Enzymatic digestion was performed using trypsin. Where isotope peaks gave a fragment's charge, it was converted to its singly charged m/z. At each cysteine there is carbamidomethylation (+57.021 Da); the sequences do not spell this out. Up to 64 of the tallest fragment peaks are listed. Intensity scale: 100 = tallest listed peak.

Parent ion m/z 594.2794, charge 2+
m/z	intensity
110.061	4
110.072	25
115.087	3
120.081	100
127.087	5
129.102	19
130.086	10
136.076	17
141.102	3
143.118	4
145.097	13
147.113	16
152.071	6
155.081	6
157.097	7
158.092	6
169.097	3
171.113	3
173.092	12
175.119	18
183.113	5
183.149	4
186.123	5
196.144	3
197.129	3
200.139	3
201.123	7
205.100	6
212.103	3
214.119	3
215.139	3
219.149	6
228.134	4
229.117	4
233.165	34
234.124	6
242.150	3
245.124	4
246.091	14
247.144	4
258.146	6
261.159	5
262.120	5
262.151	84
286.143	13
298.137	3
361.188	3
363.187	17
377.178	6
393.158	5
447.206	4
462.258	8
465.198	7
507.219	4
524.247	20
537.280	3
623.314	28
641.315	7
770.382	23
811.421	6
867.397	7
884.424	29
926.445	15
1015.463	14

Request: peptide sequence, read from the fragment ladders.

Converting the precursor at m/z 594.2794 (2+) to neutral mass gives 1186.544 Da.

Beginning at water plus a proton (19.018), read the y ions from the C-terminus:
y1 175.119: +156.101 = R
y2 262.151: +87.032 = S
y3 377.178: +115.027 = D
y4 524.247: +147.069 = F
y5 623.314: +99.067 = V
y6 770.382: +147.068 = F
y7 884.424: +114.042 = N
y8 1015.463: +131.039 = M
Gap between the last y ion and the whole peptide (MH+): 172.09 = possibly A + T

Putting the steps together: [gap 172.09]MNFVFDSR. This is not a full sequence.

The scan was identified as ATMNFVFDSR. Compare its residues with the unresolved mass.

172.09: AT, 172.085 by calculation
Total: 1186.544 Da calculated, 1186.544 Da from the precursor.

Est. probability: 99%
Assignments:
175.119,y1
262.151,y2
377.178,y3
524.247,y4
623.314,y5
770.382,y6
884.424,y7
1015.463,y8
173.092,b2
158.092,y1-NH3
245.124,y2-NH3
507.219,y4-NH3
867.397,y7-NH3
155.081,b2-H2O
145.097,a2
219.149,internal-FV-CO
234.124,internal-NF-CO
246.091,internal-MN
247.144,internal-FV
262.120,internal-NF
361.188,internal-NFV
393.158,internal-MNF
120.081,immonium F